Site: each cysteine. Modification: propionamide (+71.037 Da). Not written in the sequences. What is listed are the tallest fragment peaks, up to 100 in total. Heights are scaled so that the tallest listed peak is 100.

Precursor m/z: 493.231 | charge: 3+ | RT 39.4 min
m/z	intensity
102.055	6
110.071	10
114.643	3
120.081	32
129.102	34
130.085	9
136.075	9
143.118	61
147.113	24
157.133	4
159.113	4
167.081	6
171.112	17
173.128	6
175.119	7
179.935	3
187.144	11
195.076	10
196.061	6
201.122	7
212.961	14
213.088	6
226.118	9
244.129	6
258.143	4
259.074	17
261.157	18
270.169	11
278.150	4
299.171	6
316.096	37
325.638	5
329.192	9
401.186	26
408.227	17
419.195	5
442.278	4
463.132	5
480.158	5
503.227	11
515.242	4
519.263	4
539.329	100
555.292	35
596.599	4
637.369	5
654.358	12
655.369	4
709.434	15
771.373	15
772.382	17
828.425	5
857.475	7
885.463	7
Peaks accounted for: [(120.081, "Imm-F"), (129.102, "y1-H2O"), (130.085, "y1-NH3"), (143.118, "a2"), (147.113, "y1"), (171.112, "b2"), (244.129, "y2-NH3"), (261.157, "y2"), (278.150, "y4 2+"), (299.171, "b3"), (408.227, "y3"), (480.158, "internal-QM[Oxidation]GM[Oxidation]"), (503.227, "b5"), (555.292, "y4"), (654.358, "y5"), (828.425, "y7")]
Likeliest peptide: AVQM[Oxidation]GM[Oxidation]SSVFFNK, secure, 99%
Mods: oxidation on M4 and oxidation on M6
Molecular formula: C64H100N16O20S2
Monoisotopic mass: 1476.6741 Da
Share of listed intensity explained: 41%
Bonds covered: 9 of 12
Protein: 10-formyltetrahydrofolate dehydrogenase (ALDH1L1, E1BMG9)
Location: 691-703
Organism: Bos taurus
Observed mass: 1476.671 Da
Order taken from the database: A1-V2, M4-G5

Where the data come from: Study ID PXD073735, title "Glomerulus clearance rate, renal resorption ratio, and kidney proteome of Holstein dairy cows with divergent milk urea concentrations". Sample: Bos taurus. Experimental condition: strain: German Holstein; material: kidney cortex and medulla; medium: total mixed ration, 15% crude protein. Digestion was done with trypsin. Instrument = Q Exactive HF.